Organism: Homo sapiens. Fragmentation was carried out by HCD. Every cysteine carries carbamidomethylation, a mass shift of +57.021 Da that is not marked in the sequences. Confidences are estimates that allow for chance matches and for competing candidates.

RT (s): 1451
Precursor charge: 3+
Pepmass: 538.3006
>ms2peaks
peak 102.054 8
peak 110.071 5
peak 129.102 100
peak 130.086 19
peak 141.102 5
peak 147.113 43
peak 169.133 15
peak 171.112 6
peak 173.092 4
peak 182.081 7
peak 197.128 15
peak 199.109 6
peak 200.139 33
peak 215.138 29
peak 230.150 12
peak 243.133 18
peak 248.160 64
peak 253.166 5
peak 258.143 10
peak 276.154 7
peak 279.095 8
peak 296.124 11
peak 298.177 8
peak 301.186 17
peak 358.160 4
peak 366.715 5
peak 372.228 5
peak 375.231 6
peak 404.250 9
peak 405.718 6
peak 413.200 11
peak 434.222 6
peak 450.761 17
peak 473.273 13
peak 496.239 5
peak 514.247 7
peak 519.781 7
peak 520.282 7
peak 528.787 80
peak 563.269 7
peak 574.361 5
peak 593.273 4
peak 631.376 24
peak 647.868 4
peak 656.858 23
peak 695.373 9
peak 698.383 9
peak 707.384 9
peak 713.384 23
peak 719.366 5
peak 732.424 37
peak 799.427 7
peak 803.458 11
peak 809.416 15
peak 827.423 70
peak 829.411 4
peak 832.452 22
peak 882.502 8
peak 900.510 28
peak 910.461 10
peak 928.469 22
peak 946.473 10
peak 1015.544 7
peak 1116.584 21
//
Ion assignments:
102.054 imm. E
129.102 y1-H2O
130.086 y1-NH3
147.113 y1
200.139 b2
258.143 y2-H2O
276.154 y2
298.177 int TPV
301.186 b3
366.715 y7++
404.250 y3
405.718 b8++
413.200 int PVTD
450.761 y9++
520.282 b11++
574.361 y5
631.376 y6
656.858 y13++
695.373 b7-H2O
698.383 y14-H2O++
707.384 y14++
713.384 b7
732.424 y7
803.458 y8
882.502 y9-H2O
900.510 y9
1015.544 y10
1116.584 y11
Best candidate: AKTPVTDPATGAVKEK - near certain
Elemental formula: C70H121N19O24; Protein: Very long-chain specific acyl-CoA dehydrogenase, mitochondrial (ACADVL, P49748)